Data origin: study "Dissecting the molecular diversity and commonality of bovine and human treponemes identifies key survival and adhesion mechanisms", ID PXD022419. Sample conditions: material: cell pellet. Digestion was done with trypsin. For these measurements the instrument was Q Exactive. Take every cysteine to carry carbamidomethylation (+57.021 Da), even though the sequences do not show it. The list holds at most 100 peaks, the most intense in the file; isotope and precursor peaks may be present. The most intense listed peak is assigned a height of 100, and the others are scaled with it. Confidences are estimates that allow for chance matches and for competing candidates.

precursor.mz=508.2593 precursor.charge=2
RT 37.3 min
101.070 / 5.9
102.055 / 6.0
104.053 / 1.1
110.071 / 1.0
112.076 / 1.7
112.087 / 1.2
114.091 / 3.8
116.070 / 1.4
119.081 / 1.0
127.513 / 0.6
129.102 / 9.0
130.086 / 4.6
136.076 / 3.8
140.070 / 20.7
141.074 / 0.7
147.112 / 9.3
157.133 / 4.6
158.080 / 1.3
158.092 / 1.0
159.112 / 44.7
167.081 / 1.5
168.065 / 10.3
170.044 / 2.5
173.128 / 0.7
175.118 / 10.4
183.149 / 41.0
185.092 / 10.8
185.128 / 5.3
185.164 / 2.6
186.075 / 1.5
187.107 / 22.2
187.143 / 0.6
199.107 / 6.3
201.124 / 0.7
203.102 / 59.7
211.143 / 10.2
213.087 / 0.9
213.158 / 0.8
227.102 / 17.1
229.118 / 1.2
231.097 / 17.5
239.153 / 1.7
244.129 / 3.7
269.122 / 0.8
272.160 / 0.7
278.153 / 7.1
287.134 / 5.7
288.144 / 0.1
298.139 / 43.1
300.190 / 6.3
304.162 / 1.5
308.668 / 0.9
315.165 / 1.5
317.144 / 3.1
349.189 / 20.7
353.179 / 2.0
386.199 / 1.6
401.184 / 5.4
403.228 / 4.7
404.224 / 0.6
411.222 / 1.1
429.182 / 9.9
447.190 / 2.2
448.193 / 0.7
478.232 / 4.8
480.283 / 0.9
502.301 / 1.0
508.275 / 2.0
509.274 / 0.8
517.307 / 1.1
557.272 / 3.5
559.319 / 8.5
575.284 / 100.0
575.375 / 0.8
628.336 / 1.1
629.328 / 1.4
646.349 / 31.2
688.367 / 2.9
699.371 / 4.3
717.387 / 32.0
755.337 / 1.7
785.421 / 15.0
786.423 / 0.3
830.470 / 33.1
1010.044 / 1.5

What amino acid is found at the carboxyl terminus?
Lysine (K)

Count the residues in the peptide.
A total of 9 residues.

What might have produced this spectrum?
TEPIPEAMK (99%)

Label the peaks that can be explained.
- imm E, 102.055
- imm M, 104.053
- y1-H2O, 129.102
- y1-NH3, 130.086
- y1, 147.112
- a2, 203.102
- b2-H2O, 213.087
- b2, 231.097
- y2, 278.153
- y5²⁺, 288.144
- int(PEA), 298.139
- y3, 349.189
- int(IPEA), 411.222
- int(PEAM), 429.182
- y4, 478.232
- int(PIPEA), 508.275
- int(PIPEA) iso1, 509.274
- y5-H2O, 557.272
- y5, 575.284
- y6, 688.367
- y7, 785.421
- y7 iso1, 786.423
Likely co-fragmented peptide: SVLASGVVER [z=2] - y1 175.118, b2 187.107, b3 300.190, y2 304.162, y3 403.228, y4 502.301, y5 559.319, y6 646.349, y7 717.387, y8 830.470